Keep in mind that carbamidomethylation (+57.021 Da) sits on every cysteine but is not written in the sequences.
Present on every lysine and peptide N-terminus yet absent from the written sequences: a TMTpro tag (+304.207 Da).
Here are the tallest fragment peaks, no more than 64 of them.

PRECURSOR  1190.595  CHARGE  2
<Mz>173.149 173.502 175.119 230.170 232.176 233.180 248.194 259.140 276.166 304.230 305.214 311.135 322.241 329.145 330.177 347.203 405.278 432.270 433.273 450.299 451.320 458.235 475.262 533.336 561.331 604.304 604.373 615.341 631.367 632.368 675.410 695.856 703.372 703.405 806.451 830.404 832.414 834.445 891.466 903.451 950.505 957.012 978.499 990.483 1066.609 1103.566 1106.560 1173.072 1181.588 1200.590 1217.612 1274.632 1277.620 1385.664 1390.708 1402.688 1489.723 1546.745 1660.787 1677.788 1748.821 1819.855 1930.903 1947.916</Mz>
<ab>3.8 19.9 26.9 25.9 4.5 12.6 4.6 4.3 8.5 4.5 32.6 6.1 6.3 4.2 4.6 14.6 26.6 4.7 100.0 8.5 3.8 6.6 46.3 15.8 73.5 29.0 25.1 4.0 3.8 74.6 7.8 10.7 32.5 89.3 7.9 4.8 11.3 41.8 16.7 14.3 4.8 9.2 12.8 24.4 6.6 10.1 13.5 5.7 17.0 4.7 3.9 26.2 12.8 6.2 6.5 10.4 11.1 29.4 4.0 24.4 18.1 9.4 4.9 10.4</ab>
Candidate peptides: {"QQAAMGSQGNLSAEVEQATR": "99%"}
Formula: C90[13C]7H163N29[15N]2O36S
Calculated monoisotopic mass: 2379.1773 Da
Matched intensity: 85%
Cleavages seen: 19 of 19
Measured neutral mass: 2379.175 Da
Explained peaks: 175.119 [y1] | 259.140 [y2-17] | 276.166 [y2] | 305.214 [tag ion] | 311.135 [int(EQA-18)] | 329.145 [int(EQA)] | 330.177 [y3-17] | 347.203 [y3] | 405.278 [a1] | 433.273 [b1] | 458.235 [y4-17] | 475.262 [y4] | 533.336 [a2] | 561.331 [b2] | 604.304 [y5] | 604.373 [a3] | 615.341 [b3-17] | 632.368 [b3] | 675.410 [a4] | 703.372 [y6] | 703.405 [b4] | 806.451 [a5] | 832.414 [y7] | 834.445 [b5] | 891.466 [b6] | 903.451 [y8] | 950.505 [a7] | 978.499 [b7] | 990.483 [y9] | 1103.566 [y10] | 1106.560 [b8] | 1181.588 [prec-18(2+)] | 1200.590 [y11-17] | 1217.612 [y11] | 1274.632 [y12] | 1277.620 [b10] | 1385.664 [y13-17] | 1390.708 [b11] | 1402.688 [y13] | 1489.723 [y14] | 1546.745 [y15] | 1660.787 [b14-17] | 1748.821 [y17] | 1819.855 [y18] | 1930.903 [y19-17] | 1947.916 [y19]

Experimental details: Sampled organism(s): Rattus norvegicus. Sample conditions: material: whole brain. Enzyme used for proteolysis: trypsin. Instrument and fragmentation method: Orbitrap Fusion, HCD.